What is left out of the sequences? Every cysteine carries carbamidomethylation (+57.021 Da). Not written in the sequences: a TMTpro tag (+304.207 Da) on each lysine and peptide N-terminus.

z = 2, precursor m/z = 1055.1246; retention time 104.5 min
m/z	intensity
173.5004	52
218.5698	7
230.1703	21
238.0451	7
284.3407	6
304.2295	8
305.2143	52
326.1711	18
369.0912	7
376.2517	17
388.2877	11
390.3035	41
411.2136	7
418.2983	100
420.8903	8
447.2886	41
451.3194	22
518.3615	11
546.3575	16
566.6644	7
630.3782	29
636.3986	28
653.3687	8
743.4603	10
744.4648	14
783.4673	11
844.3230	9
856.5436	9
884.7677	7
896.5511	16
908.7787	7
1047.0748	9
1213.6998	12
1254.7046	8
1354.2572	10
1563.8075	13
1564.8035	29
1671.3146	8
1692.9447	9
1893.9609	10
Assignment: LPDLLLEDLFGQK
Confidence: near certain
Mods: only the fixed ones | Chemical formula: C86[13C]14H163N17[15N]4O27 | Calculated mass: 2108.2378 Da | Precursor error: -1.5 ppm | Explained intensity: 49% | Backbone bonds with an ion: 8 of 12 | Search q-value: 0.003 | Protein's organism: Rattus norvegicus
Peak annotations: 418.2983: b1; 305.2143: intact tag; 390.3035: a1; 630.3782: b3; 636.3986: y3; 451.3194: y1; 326.1711: internal PDL; 896.5511: y5; 1213.6998: b8; 783.4673: y4; 743.4603: b4; 856.5436: b5

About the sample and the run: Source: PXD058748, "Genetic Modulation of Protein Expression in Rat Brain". Species sampled: Rattus norvegicus. The sample: material: whole brain. Proteolysis: trypsin. Acquisition: HCD on Orbitrap Fusion.